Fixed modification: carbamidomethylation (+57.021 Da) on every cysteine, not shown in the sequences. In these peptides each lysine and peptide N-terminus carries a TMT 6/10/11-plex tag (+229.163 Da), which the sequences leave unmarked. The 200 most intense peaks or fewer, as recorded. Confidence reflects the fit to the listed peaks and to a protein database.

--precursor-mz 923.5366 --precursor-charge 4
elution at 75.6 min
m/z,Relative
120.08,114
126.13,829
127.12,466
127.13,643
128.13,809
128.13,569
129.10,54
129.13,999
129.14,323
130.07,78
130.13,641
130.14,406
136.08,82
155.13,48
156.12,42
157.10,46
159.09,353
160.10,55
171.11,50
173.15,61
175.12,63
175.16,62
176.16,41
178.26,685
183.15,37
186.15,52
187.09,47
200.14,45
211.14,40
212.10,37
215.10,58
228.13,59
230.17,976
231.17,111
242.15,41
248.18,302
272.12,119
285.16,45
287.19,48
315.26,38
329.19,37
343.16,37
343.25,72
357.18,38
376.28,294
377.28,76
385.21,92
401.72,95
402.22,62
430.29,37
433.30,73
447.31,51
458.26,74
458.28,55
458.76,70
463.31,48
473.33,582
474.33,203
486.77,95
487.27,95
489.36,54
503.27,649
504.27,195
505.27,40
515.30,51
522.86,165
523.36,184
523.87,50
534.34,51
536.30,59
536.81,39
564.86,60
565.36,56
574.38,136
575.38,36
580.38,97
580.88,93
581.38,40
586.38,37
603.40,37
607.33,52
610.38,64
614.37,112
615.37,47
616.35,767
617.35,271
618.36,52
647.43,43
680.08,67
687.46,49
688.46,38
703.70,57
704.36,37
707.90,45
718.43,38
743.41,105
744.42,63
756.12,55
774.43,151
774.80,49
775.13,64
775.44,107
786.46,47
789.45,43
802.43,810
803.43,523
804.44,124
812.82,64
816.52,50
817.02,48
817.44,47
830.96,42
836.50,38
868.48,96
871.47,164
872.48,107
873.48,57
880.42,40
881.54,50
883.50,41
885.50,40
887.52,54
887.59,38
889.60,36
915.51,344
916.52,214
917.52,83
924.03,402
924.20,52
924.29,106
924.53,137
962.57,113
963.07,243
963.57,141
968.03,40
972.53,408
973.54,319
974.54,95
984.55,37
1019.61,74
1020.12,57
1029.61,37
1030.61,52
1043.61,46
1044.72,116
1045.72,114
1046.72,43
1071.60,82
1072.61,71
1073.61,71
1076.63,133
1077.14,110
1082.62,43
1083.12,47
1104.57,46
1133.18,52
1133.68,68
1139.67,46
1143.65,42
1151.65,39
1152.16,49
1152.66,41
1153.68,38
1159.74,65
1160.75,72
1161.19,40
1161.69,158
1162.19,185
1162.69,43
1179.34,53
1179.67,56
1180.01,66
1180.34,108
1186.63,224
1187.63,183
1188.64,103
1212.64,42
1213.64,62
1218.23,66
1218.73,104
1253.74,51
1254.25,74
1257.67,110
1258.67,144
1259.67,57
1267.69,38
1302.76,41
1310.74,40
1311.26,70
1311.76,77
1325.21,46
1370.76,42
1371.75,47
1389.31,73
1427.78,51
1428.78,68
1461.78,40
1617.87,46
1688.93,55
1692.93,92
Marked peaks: 126.13 is reporter ion, 127.12 is reporter ion, 127.13 is reporter ion, 128.13 is reporter ion, 128.13 is reporter ion, 129.10 is int(GV-CO), 129.13 is reporter ion, 129.14 is reporter ion, 130.13 is reporter ion, 130.14 is reporter ion, 136.08 is imm(Y), 157.10 is int(GV), 159.09 is imm(W), 160.10 is imm(W) isotope, 171.11 is int(LG), 200.14 is int(LN-CO), 215.10 is int(VD), 228.13 is int(LN), 230.17 is intact tag, 231.17 is intact tag isotope, 242.15 is int(ALG), 272.12 is int(GVD), 285.16 is int(GLN), 287.19 is b1, 343.16 is int(GVDA), 357.18 is int(DALG), 376.28 is y1, 377.28 is y1 isotope, 385.21 is int(LGVD), 473.33 is y2, 474.33 is y2 isotope, 503.27 is b3, 504.27 is b3 isotope, 505.27 is b3 2nd isotope, 522.86 is y5++, 523.36 is y5++ isotope, 523.87 is y5++ 2nd isotope, 574.38 is y3, 575.38 is y3 isotope, 580.38 is y6++, 580.88 is y6++ isotope, 581.38 is y6++ 2nd isotope, 586.38 is int(DKL), 616.35 is b4, 617.35 is b4 isotope, 618.36 is b4 2nd isotope, 687.46 is y4, 688.46 is y4 isotope, 774.43 is a5, 775.44 is a5 isotope, 802.43 is b5, 803.43 is b5 isotope, 804.44 is b5 2nd isotope, 816.52 is y8++, 817.02 is y8++ isotope, 887.52 is a6, 915.51 is b6, 916.52 is b6 isotope, 917.52 is b6 2nd isotope, 962.57 is y10++, 963.07 is y10++ isotope, 963.57 is y10++ 2nd isotope, 972.53 is b7, 973.54 is b7 isotope, 974.54 is b7 2nd isotope, 1043.61 is a8, 1044.72 is y5, 1045.72 is y5 isotope, 1046.72 is y5 2nd isotope, 1071.60 is b8, 1072.61 is b8 isotope, 1073.61 is b8 2nd isotope, 1159.74 is y6, 1160.75 is y6 isotope, 1161.19 is y14++, 1186.63 is b9, 1187.63 is b9 isotope, 1188.64 is b9 2nd isotope, 1257.67 is b10, 1258.67 is b10 isotope, 1259.67 is b10 2nd isotope, 1370.76 is b11, 1427.78 is b12, 1428.78 is b12 isotope
Potential peptides:
#1 GTDLWLGVDALGLNIYEKDDKLTPK [99%]
PTMs: only the fixed ones
Explained intensity: 68%
Cleavages seen: 19 of 24

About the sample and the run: The analysed material came from Cricetulus griseus. Experimental condition: tmt channels: CHO-K1-IgG cells, CHL-YN-IgG cells, lung tissue (triplicates); fraction: 24. The proteins were cleaved with trypsin. Tandem mass spectra were obtained on Orbitrap Fusion Lumos by means of HCD fragmentation.